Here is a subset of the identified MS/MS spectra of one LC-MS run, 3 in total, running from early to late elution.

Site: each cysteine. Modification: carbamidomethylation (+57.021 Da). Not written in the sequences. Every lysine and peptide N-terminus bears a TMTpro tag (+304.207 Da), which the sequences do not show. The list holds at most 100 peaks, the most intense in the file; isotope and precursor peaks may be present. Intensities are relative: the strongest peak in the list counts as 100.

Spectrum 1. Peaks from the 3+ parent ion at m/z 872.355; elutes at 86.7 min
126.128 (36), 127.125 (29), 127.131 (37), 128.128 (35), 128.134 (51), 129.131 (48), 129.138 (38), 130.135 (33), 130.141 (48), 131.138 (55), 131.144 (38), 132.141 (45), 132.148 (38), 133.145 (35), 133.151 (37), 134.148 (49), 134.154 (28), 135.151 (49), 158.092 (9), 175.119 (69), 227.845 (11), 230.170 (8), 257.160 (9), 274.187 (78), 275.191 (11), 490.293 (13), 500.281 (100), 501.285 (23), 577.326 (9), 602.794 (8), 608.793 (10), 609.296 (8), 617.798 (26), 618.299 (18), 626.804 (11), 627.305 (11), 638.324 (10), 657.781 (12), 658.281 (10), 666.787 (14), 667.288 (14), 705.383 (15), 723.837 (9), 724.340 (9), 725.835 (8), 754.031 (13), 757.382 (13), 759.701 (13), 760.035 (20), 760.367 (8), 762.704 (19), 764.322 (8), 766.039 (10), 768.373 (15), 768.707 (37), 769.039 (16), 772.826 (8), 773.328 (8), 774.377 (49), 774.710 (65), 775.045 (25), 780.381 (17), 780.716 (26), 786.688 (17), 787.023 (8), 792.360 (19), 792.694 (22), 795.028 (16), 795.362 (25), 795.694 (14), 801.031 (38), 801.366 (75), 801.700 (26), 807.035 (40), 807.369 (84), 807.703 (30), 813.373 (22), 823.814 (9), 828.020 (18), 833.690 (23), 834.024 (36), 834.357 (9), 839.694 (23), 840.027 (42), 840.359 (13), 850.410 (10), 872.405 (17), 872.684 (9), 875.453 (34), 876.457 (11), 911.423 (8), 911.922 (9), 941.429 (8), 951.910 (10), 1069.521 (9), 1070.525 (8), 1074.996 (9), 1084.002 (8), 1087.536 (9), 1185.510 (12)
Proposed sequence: GQSQTS(ph)PDHRS(ph)DTSS(ph)PEVR - 0.90
Calculated monoisotopic mass: 2614.0424 Da
Explained intensity: 53%
Peak identities:
175.119 y1+
274.187 y2+
500.281 y4+
490.293 b2+
577.326 b3+
705.383 b4+
1185.510 b8+
158.092 y1-NH3+
257.160 y2-NH3+
757.382 y7-H3PO4+
666.787 y11-H3PO4++
772.826 y13-H3PO4++
875.453 b6-H3PO4+
1087.536 b8-H3PO4+
839.694 p-H3PO4+++
126.128 reporter
127.125 reporter
127.131 reporter
128.128 reporter
128.134 reporter
129.131 reporter
129.138 reporter
130.135 reporter
130.141 reporter
131.138 reporter
131.144 reporter
132.141 reporter
132.148 reporter
133.145 reporter
133.151 reporter
134.148 reporter
134.154 reporter
135.151 reporter
275.191 y2+ isotope
501.285 y4+ isotope
667.288 y11-H3PO4++ isotope
773.328 y13-H3PO4++ isotope
840.027 p-H3PO4+++ isotope
840.359 p-H3PO4+++ 2nd isotope
876.457 b6-H3PO4+ isotope

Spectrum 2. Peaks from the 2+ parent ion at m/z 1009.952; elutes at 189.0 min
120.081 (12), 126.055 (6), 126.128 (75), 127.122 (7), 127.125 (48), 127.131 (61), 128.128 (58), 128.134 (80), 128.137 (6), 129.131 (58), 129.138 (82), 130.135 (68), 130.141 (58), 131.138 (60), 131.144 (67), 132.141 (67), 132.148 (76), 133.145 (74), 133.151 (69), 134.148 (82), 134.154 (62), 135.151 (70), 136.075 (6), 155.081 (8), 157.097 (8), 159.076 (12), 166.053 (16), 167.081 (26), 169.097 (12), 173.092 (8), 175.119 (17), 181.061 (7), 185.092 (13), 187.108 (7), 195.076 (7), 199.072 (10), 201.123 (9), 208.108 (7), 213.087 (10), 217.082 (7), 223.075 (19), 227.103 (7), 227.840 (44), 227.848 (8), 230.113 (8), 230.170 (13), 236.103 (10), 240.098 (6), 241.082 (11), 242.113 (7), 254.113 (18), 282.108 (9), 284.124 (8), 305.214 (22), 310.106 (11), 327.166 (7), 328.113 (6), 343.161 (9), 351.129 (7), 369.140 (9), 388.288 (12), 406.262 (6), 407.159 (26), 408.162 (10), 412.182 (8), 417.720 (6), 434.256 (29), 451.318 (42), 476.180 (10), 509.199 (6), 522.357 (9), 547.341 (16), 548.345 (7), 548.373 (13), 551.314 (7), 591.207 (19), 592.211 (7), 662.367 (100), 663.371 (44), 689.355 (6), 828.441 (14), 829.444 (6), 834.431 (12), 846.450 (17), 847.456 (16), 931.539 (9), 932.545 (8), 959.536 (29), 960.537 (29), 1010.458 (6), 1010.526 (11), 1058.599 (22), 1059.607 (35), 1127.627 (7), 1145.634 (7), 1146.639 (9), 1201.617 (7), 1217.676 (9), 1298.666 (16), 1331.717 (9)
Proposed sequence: ELDPSLVSANDS(ph)PSGM(ox) - 0.99
Calculated monoisotopic mass: 2017.8876 Da
Explained intensity: 76%
Peak identities:
166.053 y1+
223.075 y2+
310.106 y3+
407.159 y4+
434.256 b1+
547.341 b2+
662.367 b3+
846.450 b5+
959.536 b6+
1058.599 b7+
1145.634 b8+
159.076 y2-CH4SO+
343.161 y4-CH4SO+
476.180 y5-H3PO4+
591.207 y6-H3PO4+
828.441 b5-H2O+
1127.627 b8-H2O+
406.262 a1+
931.539 a6+
242.113 int PSG
305.214 whole tag
126.128 reporter
127.122 reporter
127.125 reporter
127.131 reporter
128.128 reporter
128.134 reporter
128.137 reporter
129.131 reporter
129.138 reporter
130.135 reporter
130.141 reporter
131.138 reporter
131.144 reporter
132.141 reporter
132.148 reporter
133.145 reporter
133.151 reporter
134.148 reporter
134.154 reporter
135.151 reporter
408.162 y4+ isotope
548.345 b2+ isotope
592.211 y6-H3PO4+ isotope
663.371 b3+ isotope
829.444 b5-H2O+ isotope
847.456 b5+ isotope
932.545 a6+ isotope
960.537 b6+ isotope
1146.639 b8+ isotope

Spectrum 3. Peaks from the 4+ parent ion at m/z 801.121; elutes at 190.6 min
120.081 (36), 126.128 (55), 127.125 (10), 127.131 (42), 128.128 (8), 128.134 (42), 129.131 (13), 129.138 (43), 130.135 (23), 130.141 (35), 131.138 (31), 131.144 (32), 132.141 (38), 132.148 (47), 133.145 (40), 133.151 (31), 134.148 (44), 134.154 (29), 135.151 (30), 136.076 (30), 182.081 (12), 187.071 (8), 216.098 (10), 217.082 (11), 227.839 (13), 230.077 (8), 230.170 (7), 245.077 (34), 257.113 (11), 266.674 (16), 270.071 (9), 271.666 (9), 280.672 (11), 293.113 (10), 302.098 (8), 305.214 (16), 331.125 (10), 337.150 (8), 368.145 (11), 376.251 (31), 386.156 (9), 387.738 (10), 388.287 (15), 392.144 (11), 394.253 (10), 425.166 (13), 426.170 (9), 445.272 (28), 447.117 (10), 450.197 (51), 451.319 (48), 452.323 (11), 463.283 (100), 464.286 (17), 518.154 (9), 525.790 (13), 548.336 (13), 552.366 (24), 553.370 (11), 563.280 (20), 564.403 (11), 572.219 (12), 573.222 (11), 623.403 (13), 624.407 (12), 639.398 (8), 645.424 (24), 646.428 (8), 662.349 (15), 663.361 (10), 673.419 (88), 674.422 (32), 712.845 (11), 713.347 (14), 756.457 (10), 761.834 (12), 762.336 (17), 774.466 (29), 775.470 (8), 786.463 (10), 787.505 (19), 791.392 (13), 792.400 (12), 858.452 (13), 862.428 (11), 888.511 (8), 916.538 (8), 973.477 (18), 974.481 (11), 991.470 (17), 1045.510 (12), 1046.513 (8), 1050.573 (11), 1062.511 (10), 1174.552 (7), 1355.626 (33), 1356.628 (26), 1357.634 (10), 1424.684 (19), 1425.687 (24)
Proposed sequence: ASPITNDGEDEFVPS(ph)DGLDKDEY - 0.99
Calculated monoisotopic mass: 3200.4572 Da
Explained intensity: 64%
Peak identities:
182.081 y1+
858.452 y4+
973.477 y5+
761.834 y10++
376.251 b1+
463.283 b2+
673.419 b4+
774.466 b5+
888.511 b6+
293.113 y2-H2O+
1424.684 y10-H3PO4+
712.845 y10-H3PO4++
445.272 b2-H2O+
756.457 b5-H2O+
645.424 a4+
302.098 int DGE
331.125 int TND
392.144 int DEF
663.361 int DKD
792.400 int DKDE
120.081 immonium F
136.076 immonium Y
305.214 whole tag
126.128 reporter
127.125 reporter
127.131 reporter
128.128 reporter
128.134 reporter
129.131 reporter
129.138 reporter
130.135 reporter
130.141 reporter
131.138 reporter
131.144 reporter
132.141 reporter
132.148 reporter
133.145 reporter
133.151 reporter
134.148 reporter
134.154 reporter
135.151 reporter
464.286 b2+ isotope
646.428 a4+ isotope
674.422 b4+ isotope
713.347 y10-H3PO4++ isotope
762.336 y10++ isotope
775.470 b5+ isotope
974.481 y5+ isotope
1425.687 y10-H3PO4+ isotope

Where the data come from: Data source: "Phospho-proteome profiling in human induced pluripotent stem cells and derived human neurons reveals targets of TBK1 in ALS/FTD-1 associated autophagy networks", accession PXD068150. Sampled organism(s): Homo sapiens. Sample details: method: TMTpro 18-plex, Orbitrap HCD MS2. Proteins were subjected to digestion with trypsin. Spectra were acquired by HCD fragmentation.